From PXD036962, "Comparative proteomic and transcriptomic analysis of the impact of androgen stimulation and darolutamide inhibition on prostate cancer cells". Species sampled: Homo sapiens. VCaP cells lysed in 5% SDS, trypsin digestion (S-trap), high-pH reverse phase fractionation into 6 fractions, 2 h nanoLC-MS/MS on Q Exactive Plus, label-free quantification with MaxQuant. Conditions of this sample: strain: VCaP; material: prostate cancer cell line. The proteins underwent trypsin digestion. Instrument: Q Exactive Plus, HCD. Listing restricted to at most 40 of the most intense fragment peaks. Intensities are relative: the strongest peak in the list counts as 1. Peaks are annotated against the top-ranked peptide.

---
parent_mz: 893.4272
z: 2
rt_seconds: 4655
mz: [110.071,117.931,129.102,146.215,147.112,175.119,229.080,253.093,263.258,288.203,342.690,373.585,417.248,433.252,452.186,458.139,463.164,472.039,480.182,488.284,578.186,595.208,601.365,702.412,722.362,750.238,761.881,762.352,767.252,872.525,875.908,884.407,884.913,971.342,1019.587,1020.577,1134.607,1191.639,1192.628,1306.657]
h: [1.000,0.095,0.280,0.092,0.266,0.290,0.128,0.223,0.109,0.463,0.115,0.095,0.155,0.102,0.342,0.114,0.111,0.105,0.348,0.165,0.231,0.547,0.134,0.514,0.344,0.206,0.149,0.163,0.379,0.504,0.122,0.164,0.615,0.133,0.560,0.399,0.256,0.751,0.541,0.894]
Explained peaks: {"imm H": 110.071, "y12": 1306.657, "y11": 1191.639, "p-NH3++": 884.913, "y9": 1019.587, "b5": 595.208, "y6": 702.412, "y8": 872.525, "y2": 288.203, "b7": 767.252, "b4": 480.182, "y13++": 722.362, "a4": 452.186, "y1": 175.119, "y10": 1134.607, "b5-NH3": 578.186, "int HD": 253.093, "b7-NH3": 750.238, "y4": 488.284, "p-H2O++": 884.407, "y3": 417.248, "y5": 601.365, "b9": 971.342, "b2": 229.080, "b4-NH3": 463.164}
Matches:
* [Formyl]-EANHDGDFGITLAELR (probable)
Mods: formylation on the N-terminus
Formula: C76H116N22O28
Monoisotopic mass: 1784.8329 Da
Precursor error: +3.9 ppm
Share of listed intensity explained: 77%
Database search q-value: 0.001
Observed mass: 1784.840 Da